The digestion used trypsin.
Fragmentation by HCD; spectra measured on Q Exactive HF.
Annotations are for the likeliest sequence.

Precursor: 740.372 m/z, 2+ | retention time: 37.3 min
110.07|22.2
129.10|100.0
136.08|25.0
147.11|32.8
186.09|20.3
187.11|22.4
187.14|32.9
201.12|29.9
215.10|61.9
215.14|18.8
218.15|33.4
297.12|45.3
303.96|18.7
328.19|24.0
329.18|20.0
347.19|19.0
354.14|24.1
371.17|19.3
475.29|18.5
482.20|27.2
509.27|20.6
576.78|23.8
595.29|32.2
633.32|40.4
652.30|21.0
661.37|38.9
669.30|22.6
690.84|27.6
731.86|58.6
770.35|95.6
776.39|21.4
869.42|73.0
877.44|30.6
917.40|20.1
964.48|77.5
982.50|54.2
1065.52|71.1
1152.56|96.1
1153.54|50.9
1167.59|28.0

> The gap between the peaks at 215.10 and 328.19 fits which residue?
That is a gap of 113.09, so it matches leucine or isoleucine (L/I) (residue mass 113.08).

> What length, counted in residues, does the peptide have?
The peptide is 13 residues long.

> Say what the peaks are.
147.11 is y1 +K; 218.15 is y2 +A; 347.19 is y3 +E; 475.29 is y4 +K; 661.37 is y5 +W; 776.39 is y6 +D; 877.44 is y7 +T; 964.48 is y8 +S; 1065.52 is y9 +T; 1152.56 is y10 +S; 576.78 is y10²⁺; 633.32 is y11²⁺ +L; 690.84 is y12²⁺ +D; 215.10 is b2 +VD; 328.19 is b3 +L; 129.10 is y1-H2O; 201.12 is y2-NH3; 329.18 is y3-H2O; 187.11 is a2; 731.86 is precursor-NH3²⁺

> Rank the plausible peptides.
VDLSTSTDWKEAK (0.99)
Further peaks fit a co-eluting peptide: QGQGQLVTC(+57.02)SGAFK (2+, m/z 740.86): 186.09 is b2; 371.17 is b4; 509.27 is y5; 669.30 is y6; 770.35 is y7; 869.42 is y8; 982.50 is y9; 1167.59 is y11